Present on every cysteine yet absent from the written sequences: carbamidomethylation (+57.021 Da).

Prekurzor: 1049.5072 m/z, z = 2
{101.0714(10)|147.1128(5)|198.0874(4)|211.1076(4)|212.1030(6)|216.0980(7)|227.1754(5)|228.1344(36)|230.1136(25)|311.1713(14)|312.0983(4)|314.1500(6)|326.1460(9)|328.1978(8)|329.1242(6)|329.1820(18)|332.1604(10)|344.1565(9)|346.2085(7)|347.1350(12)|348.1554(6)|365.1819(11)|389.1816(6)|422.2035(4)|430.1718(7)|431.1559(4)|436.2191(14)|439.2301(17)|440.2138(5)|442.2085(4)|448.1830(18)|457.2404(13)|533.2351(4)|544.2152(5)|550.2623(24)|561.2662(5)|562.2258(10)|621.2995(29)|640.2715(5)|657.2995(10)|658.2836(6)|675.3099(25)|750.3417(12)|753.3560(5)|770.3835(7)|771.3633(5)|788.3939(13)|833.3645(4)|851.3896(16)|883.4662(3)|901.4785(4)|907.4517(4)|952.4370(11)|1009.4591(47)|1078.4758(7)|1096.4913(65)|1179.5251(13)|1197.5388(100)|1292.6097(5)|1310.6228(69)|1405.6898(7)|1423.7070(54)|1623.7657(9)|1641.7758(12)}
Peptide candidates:
  NLVSWTSIISGYAM[Dioxidation]HGMAK	30%
  NLVSWTSIISGYAMHGM[Dioxidation]AK	5%
  other	65%
Localization is not certain.
Neutral mass: 2097.000 Da
Identified fragments, assuming the first: {"y(11)": 1197.5388, "y(12)": 1310.6228, "b(2)": 228.1344, "b(7)": 788.3939, "y(11)-H2O": 1179.5251, "y(3)-NH3": 332.1604, "b(7)-H2O": 770.3835, "y(4)-NH3": 389.1816, "y(12)-H2O": 1292.6097, "y(1)": 147.1128, "b(7)-NH3": 771.3633, "b(8)": 901.4785, "b(2)-NH3": 211.1076, "b(8)-H2O": 883.4662}

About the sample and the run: Species sampled: Nicotiana benthamiana. The sample: material: leaf; extract: streptavidin-enriched biotinylated proteins; treatment: biotin labelling; method: Q Exactive HF, top7; pooled peak list. enzyme=trypsin. Charge deconvolution was applied to those fragments whose charge was readable.